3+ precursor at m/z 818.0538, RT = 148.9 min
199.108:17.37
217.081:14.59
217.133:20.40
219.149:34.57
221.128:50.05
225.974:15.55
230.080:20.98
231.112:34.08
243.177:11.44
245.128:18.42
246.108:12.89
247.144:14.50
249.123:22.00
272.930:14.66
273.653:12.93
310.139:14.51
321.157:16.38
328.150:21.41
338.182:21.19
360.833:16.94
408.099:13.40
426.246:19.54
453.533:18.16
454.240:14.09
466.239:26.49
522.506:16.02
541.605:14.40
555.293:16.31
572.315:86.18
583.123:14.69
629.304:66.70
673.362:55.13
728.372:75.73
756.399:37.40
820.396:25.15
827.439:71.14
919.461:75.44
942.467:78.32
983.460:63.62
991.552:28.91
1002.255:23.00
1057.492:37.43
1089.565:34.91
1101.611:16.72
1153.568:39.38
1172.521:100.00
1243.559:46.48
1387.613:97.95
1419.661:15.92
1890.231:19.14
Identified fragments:
572.315	y5
673.362	y6
820.396	y7
983.460	y8
1153.568	y10
247.144	b2
555.293	y5-NH3
756.399	y7-CH4SO
919.461	y8-CH4SO
1089.565	y10-CH4SO
219.149	a2
310.139	internal PTE-H2O
328.150	internal PTE
Leading candidate: VFSEGSFPTEFAGIYM[Oxidation]TPAQTR (prob. 0.90)
Modified residues: oxidation on M16
Precursor mass error: -0.9 ppm
Cleavages seen: 6 of 21
Protein match: Sulfate adenylyltransferase (sat, Q8KE30)
Residues: 162-183
Organism: Chlorobaculum tepidum
Order not shown by the fragments: V1-F2, S3-A12, G13-I14, P18-R22

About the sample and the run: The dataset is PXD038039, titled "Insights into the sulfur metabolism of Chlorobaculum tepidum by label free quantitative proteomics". The sample under study is from Chlorobaculum tepidum TLS. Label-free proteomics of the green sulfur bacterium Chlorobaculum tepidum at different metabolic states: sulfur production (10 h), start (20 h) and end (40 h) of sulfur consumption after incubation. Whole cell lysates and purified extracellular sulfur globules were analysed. Sample details: material: whole cell lysate; time: 20 hours post incubation. The peptides result from digestion with trypsin. Ions fragmented via HCD.